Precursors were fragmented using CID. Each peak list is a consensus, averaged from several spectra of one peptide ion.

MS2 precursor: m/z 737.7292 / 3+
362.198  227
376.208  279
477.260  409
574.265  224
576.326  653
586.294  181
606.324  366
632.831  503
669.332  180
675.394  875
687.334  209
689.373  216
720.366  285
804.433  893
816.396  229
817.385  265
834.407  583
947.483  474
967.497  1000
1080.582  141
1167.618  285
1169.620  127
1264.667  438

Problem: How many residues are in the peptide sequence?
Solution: 20 residues in total.

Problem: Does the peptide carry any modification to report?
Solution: No reportable modification.

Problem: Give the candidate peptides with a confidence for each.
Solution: LFTMINNLPSIYEVVTGTAK 0.99

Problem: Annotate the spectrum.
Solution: 967.497: y9, 804.433: y8, 675.394: y7, 576.326: y6, 834.407: b7, 632.831: y12^2, 947.483: b8, 1264.667: y12, 477.260: y5, 606.324: b5, 720.366: b6, 1167.618: y11, 376.208: y4, 817.385: b7-NH3, 816.396: b7-H2O, 362.198: b3, 689.373: y13^2, 1080.582: y10

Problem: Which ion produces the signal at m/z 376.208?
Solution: The peak at m/z 376.208 belongs to y4, i.e. the last 4 residues (GTAK), charge 1+.

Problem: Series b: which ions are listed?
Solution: b3, b5, b6, b7 and b8.

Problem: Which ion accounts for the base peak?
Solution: You are looking at y9 at m/z 967.497, which corresponds to the last 9 residues (YEVVTGTAK), charge 1+.

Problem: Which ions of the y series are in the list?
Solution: y4, y5, y6, y7, y8, y9, y10, y11, y12 and y13.